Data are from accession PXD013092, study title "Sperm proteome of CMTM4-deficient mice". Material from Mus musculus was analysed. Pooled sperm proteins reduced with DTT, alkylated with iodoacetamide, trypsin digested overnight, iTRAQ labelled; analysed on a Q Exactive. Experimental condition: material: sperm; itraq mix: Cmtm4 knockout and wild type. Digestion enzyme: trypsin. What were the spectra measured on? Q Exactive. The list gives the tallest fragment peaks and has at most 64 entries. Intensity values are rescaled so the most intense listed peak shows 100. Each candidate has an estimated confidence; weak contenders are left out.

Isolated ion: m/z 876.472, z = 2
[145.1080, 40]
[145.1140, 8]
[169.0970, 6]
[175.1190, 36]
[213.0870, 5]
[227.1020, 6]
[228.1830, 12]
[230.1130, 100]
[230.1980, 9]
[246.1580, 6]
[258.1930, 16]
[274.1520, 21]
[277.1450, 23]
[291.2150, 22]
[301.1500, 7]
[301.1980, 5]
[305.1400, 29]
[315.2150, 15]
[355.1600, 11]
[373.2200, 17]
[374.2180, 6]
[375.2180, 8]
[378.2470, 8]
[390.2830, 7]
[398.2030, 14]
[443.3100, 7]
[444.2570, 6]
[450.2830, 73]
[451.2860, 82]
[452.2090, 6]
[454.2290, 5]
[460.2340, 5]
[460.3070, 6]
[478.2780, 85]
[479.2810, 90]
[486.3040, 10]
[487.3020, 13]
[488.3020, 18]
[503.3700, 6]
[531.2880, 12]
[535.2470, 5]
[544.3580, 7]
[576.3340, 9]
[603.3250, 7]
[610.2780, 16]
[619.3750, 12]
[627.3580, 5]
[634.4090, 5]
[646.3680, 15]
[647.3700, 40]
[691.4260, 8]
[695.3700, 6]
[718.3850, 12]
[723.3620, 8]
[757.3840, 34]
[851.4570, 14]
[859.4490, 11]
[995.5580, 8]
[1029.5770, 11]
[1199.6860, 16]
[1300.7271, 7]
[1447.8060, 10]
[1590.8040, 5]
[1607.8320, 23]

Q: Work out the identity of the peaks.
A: y1+ (175.1190), y4+ (531.2880), y6+ (757.3840), y7+ (1029.5770), y9+ (1199.6860), y10+ (1300.7271), y11+ (1447.8060), b1+ (305.1400), b2+ (452.2090), b4+ (610.2780), b5+ (723.3620), b6+ (995.5580), b3-H2O+ (535.2470), a1+ (277.1450), a5+ (695.3700), intact tag (145.1080)

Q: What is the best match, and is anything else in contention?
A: (itraq4)-C(cam)FTGLK(itraq4)PEQVER
Confidence: 0.99

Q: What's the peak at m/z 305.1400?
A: That's b1+ at m/z 305.1400, in other words the first residue (C), charge 1+.

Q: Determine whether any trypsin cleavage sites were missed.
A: It has none.